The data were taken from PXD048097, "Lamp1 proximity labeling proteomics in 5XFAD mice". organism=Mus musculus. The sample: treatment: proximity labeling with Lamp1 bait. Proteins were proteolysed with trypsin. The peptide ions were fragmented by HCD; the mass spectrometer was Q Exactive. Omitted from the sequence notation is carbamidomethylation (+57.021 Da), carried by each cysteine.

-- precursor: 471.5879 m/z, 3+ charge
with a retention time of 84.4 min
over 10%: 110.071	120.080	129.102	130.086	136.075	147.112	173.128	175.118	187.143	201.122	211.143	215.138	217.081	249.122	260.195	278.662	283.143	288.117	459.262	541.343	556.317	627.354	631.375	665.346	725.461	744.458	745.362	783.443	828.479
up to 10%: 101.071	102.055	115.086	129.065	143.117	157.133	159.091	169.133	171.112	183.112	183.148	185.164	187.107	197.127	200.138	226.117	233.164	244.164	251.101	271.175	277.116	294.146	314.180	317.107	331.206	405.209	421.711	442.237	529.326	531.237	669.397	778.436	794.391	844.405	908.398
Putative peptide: TLSDNVNLPQGVR
Estimated confidence: secure
Calculated mass: 1411.7419 Da | Error: -0.1 ppm | Share of listed intensity explained: 25% | Backbone bonds with an ion: 8 of 12 | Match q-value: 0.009 | Source protein: Serine/threonine-protein kinase DCLK1 (Dclk1, Q9JLM8) | Organism: Mus musculus | Observed mass: 1411.742 Da | Order taken from the database: T1-L2, S3-N5, G11-V12
Matched peaks:
556.317  y5
187.143  a2
175.118  y1
278.662  y5++
783.443  y7
215.138  b2
459.262  y4
331.206  y3
101.071  Q immonium
317.107  internal SDN
669.397  y6
314.180  y3-NH3
442.237  y4-NH3
531.237  b5
197.127  b2-H2O